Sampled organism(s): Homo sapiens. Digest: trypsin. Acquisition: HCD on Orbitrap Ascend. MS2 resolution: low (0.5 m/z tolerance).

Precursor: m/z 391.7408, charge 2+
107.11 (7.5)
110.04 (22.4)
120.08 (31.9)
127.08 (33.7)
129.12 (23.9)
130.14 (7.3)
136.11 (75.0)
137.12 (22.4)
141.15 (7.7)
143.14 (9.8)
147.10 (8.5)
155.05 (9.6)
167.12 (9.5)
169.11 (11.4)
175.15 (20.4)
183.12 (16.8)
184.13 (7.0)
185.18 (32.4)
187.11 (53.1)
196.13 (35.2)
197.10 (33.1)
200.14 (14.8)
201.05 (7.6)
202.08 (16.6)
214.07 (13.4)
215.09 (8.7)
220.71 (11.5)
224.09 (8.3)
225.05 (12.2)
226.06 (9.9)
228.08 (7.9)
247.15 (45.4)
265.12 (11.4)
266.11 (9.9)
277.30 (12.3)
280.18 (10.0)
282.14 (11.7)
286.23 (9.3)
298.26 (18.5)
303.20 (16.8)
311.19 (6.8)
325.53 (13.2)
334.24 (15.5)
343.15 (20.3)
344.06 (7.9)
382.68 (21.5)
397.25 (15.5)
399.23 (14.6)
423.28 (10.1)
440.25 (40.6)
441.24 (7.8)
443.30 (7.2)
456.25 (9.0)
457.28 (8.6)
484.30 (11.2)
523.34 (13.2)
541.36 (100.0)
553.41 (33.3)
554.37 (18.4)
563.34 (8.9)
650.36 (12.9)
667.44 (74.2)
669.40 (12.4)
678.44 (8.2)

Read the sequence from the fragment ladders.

Neutral mass 781.467 Da (precursor m/z 391.7408, 2+).

Series: y; read from: C-terminus; start: water plus a proton (19.018):
y? 185.18: +166.16 = an unresolved gap
y? 298.26: +113.08 = L/I
y? 397.25: +98.99 = V
y? 484.30: +87.05 = S
y? 541.36: +57.06 = G
The last y ion falls 241.11 short of MH+, which corresponds to possibly K/Q + L/I

Sequence with mass gaps: {241.11}GSVL{166.16}. Mass does not tell L from I, so L stands for either.

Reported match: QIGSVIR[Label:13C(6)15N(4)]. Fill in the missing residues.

241.11 Da is QI, whose residues add up to 241.143.
166.16 Da is R[Label:13C(6)15N(4)], whose residues add up to 166.109.
The peptide's calculated mass is 781.469 Da.

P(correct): 99%
Matched peaks:
167.12 → y1-H2O
185.18 → y1
214.07 → a2
224.09 → b2-H2O
225.05 → b2-NH3
280.18 → y2-H2O
282.14 → b3-NH3
298.26 → y2
382.68 → p-H2O^2
397.25 → y3
484.30 → y4
541.36 → y5